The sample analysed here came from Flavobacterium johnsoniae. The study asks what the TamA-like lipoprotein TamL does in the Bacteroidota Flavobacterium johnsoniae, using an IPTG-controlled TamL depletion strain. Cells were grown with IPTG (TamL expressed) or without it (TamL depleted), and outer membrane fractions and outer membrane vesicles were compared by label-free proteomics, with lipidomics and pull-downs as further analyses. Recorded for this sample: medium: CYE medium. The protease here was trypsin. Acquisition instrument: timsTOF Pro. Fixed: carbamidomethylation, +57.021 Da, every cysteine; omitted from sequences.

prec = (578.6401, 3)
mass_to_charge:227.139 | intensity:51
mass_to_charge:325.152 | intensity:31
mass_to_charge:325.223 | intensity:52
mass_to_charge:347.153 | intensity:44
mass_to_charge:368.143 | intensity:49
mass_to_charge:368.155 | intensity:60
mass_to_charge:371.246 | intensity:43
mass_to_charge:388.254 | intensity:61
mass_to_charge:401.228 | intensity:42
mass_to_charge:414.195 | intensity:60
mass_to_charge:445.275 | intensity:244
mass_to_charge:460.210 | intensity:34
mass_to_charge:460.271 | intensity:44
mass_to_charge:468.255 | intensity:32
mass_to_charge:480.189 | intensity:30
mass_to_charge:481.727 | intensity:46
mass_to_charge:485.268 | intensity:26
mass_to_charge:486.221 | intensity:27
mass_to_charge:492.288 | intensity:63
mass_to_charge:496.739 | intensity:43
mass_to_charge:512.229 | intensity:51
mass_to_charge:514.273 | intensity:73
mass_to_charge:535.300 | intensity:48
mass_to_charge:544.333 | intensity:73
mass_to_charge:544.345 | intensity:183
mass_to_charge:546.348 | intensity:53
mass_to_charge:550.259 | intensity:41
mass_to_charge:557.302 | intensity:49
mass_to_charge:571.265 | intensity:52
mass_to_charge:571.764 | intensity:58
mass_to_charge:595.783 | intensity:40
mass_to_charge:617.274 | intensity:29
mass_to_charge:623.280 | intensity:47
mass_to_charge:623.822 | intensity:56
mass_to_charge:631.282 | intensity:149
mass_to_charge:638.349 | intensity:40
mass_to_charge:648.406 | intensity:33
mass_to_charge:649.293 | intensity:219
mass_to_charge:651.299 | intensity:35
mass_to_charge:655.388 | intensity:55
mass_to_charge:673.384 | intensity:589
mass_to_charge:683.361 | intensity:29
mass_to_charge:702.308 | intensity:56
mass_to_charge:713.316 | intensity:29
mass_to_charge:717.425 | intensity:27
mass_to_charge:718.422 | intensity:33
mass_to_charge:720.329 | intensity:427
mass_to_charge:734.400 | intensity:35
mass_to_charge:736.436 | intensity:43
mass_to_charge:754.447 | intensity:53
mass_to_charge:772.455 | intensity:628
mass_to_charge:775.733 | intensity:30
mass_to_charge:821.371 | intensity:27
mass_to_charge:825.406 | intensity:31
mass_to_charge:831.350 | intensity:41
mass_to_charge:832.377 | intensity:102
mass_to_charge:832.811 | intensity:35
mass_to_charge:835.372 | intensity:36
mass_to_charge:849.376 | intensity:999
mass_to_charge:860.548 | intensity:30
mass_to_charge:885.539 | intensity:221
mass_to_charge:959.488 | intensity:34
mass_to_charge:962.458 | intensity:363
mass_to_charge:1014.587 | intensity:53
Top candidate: HPEDVAAEIVEVGGAIK (99%)
Mods: none; Elemental formula: C76H124N20O26; Precursor mass error: -0.6 ppm; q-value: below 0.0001; Source protein: DUF4861 domain-containing protein (Fjoh_3122, A5FF84); Position in protein: 215-231; Precursor neutral mass: 1732.898 Da; Order taken from the database: H1-A6, G14-K17
Labelled peaks: [(388.254, "y4"), (445.275, "y5"), (544.345, "y6"), (673.384, "y7"), (772.455, "y8"), (885.539, "y9"), (1014.587, "y10"), (649.293, "b6"), (325.152, "b6^2"), (720.329, "b7"), (849.376, "b8"), (962.458, "b9"), (481.727, "b9^2"), (595.783, "b11^2"), (655.388, "y7-H2O"), (754.447, "y8-H2O"), (631.282, "b6-H2O"), (702.308, "b7-H2O"), (831.350, "b8-H2O")]